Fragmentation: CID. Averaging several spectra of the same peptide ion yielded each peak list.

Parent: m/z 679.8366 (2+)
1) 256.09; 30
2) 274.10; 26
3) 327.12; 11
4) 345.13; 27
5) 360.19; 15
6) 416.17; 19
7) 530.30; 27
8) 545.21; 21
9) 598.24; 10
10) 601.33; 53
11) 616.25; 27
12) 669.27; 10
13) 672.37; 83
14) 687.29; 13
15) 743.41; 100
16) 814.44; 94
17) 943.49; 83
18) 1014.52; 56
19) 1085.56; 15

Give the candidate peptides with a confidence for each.
* DSAAAEAAAAAVANR	secure

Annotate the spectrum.
y8 at 743.41, y9 at 814.44, y10 at 943.49, y7 at 672.37, y11 at 1014.52, y6 at 601.33, b3-H2O at 256.09, y5 at 530.30, b7 at 616.25, b4 at 345.13, b3 at 274.10, b6 at 545.21, b5 at 416.17, y12 at 1085.56, y3 at 360.19, b8 at 687.29, b4-H2O at 327.12, b7-H2O at 598.24, b8-H2O at 669.27

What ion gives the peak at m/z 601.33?
m/z 601.33 is identified as y6, representing the last 6 residues (AAVANR), charge 1+.